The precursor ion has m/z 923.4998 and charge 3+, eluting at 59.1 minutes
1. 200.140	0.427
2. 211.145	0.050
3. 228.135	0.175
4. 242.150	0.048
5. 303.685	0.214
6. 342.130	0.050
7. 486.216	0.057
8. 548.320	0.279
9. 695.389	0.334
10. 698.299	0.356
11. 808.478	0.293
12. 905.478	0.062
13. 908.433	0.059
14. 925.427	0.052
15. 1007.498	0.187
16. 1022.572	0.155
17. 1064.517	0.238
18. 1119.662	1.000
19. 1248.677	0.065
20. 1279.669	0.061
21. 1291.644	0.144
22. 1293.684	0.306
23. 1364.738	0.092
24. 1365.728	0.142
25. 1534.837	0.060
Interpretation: NIPDEQLDPLVGIAC[+71.0371]PTILFPYLR
Posterior probability: 0.40
Measured neutral mass: 2767.478 Da
Fragment ions:
a2: 200.140
IP internal: 211.145
b2: 228.135
QL internal: 242.150
PDE internal: 342.130
y4: 548.320
y5: 695.389
PDEQLD internal: 698.299
y6: 808.478
b8: 925.427
y9: 1119.662
b12: 1291.644
y10: 1293.684
y11: 1364.738
y13: 1534.837

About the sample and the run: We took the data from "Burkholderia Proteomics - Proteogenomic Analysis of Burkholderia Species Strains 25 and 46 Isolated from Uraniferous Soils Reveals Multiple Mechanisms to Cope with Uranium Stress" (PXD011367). Species sampled: Burkholderia sp. H5.7(2011). Sample conditions: strain: SRS-46; genome: SAMN08567954; material: cells; treatment: uranyl nitrate; dose: 1000 µM uranium; time: 1 day; medium: 4 M medium with 0.04% yeast extract. The digest was prepared with trypsin. Instrument | Q Exactive.